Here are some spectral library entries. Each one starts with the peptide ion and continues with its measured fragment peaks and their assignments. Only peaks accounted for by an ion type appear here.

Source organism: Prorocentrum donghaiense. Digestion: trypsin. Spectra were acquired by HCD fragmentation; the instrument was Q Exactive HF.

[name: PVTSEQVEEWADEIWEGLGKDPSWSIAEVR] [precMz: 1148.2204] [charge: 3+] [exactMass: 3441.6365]
101.071 : 5 immonium Q
102.055 : 5 immonium E
159.091 : 26 immonium W
169.133 : 95 a2+
171.077 : 6 internal TS-H2O
175.119 : 21 y1+
186.123 : 10 internal GK
189.086 : 5 internal TS
197.128 : 61 b2+
201.123 : 14 internal VT
217.081 : 5 internal SE
245.076 : 6 internal DE
258.108 : 9 internal EQ
274.187 : 24 y2+
280.165 : 10 b3-H2O+
298.176 : 42 b3+
300.118 : 9 internal DPS
316.116 : 6 internal ADE
345.140 : 9 internal SEQ
358.160 : 6 internal VEE
367.196 : 9 b4-H2O+
373.148 : 12 internal WAD
385.208 : 11 b4+
403.230 : 6 y3+
444.208 : 6 internal SEQV
446.186 : 12 internal TSEQ
474.265 : 10 y4+
486.256 : 6 a5+
496.238 : 15 b5-H2O+
514.250 : 21 b5+
587.358 : 5 y5+
624.301 : 6 b6-H2O+
642.308 : 29 b6+
741.378 : 18 b7+
870.420 : 8 b8+
915.463 : 5 y16++
999.461 : 12 b9+
1044.546 : 100 y9+
1129.559 : 5 y20++
1159.572 : 25 y10+
1222.601 : 6 y21++
1344.693 : 22 y12+
1351.646 : 10 y23++
1514.794 : 18 y14+
1643.832 : 8 y15+
1829.925 : 9 y16+
How sure: 99%